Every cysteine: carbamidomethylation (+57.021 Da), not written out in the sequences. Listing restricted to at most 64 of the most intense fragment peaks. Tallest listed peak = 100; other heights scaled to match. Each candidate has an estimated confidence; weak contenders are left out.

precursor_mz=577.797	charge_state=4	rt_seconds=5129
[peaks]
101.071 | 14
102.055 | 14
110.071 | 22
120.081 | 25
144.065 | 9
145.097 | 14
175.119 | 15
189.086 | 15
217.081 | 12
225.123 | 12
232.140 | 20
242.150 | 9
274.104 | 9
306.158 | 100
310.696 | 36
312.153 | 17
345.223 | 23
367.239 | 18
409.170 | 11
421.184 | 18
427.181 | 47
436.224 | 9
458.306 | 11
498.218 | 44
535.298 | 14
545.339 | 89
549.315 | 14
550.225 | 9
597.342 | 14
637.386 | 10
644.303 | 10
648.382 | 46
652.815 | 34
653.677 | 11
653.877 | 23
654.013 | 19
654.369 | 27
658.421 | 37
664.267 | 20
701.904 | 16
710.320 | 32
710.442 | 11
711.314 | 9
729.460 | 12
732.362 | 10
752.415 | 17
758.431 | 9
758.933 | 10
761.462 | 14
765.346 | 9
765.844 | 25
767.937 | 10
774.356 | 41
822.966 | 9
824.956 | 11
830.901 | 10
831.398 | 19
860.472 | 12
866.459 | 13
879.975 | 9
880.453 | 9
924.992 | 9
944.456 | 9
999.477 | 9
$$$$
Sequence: LGLHQVLQDLREIENEDMR, probability 99%
PTMs: none | Formula: C97H162N30O33S | Calculated mass: 2307.1641 Da | Intensity explained: 43% | Protein: Protein diaphanous homolog 1 (DIAPH1, O60610) | Position in protein: 341-359 | Protein's organism: Homo sapiens | Order taken from the database: G2-H4, L10-E12
Annotated peaks: Imm-Q 101.07, Imm-E 102.06, Imm-H 110.07, y1+ 175.12, y2+ 306.16, y3+ 421.18, b5+ 549.32, y4+ 550.23, y10-NH3++ 644.30, b6+ 648.38, y10++ 652.82, y5+ 664.27, b12++ 701.90, y11++ 710.32, y18+++ 732.36, b13++ 758.43, b13++ isotope 758.93, b7+ 761.46, y12-H2O++ 765.35, y12-NH3++ 765.84, y12++ 774.36, b14++ 822.97, y13++ 830.90, y13++ isotope 831.40, b15++ 879.98, y15++ 944.46

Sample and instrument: Source organism: Homo sapiens. Sample details: extract: whole proteome; method: triplex SILAC (light/medium/heavy), basic reversed-phase fractionation, Q Exactive; silac mix: light lenalidomide 1 uM, medium lenalidomide 10 uM, heavy DMSO; fraction: 12. Digestion enzyme: trypsin. The peptide ions were fragmented by HCD.